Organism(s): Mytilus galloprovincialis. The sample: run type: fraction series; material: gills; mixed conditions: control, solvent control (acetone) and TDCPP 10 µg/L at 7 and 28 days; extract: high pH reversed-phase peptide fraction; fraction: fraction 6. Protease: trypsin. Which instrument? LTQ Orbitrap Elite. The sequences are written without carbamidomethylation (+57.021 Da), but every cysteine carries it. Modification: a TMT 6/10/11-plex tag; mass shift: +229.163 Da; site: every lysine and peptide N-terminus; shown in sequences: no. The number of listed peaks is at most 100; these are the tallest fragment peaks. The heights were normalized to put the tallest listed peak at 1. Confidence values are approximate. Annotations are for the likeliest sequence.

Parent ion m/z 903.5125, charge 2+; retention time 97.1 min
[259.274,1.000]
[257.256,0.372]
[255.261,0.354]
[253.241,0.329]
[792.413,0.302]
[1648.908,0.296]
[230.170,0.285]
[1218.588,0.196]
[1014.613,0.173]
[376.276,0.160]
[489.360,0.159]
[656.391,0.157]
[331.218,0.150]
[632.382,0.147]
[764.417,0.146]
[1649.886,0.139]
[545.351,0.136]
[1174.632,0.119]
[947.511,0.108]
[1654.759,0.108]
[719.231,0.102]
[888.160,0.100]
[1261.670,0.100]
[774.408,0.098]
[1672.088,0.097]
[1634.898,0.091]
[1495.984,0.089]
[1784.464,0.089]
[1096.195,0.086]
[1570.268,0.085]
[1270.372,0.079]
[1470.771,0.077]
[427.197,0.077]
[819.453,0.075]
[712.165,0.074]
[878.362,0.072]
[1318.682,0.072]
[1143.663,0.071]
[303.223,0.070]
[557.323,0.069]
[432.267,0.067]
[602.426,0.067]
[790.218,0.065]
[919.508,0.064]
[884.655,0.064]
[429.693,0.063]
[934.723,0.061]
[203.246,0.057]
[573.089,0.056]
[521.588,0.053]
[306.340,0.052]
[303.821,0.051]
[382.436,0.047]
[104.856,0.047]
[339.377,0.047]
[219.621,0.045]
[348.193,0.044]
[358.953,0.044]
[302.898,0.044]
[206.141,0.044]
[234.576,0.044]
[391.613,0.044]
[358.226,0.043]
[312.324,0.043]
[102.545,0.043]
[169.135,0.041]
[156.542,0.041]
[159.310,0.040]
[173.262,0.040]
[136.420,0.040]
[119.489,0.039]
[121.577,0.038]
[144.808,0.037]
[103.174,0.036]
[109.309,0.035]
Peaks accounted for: 376.276 (y1 +K), 489.360 (y2 +I), 1014.613 (y7), 1261.670 (y9 +SC), 331.218 (b1 +T), 432.267 (b2 +T), 545.351 (b3 +L), 632.382 (b4 +S), 792.413 (b5 +C), 1218.588 (b9), 774.408 (b5-18), 303.223 (a1), 764.417 (a5), 427.197 (int PSNQ), 230.170 (tag ion)
First choice: TTLSCPSNQVIK
Estimated confidence: secure, 99%
Other contenders: none found
Calculated mass: 1805.0123 Da
Explained intensity: 28%
Cleavages seen: 8 of 11
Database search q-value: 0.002
Neutral mass: 1805.010 Da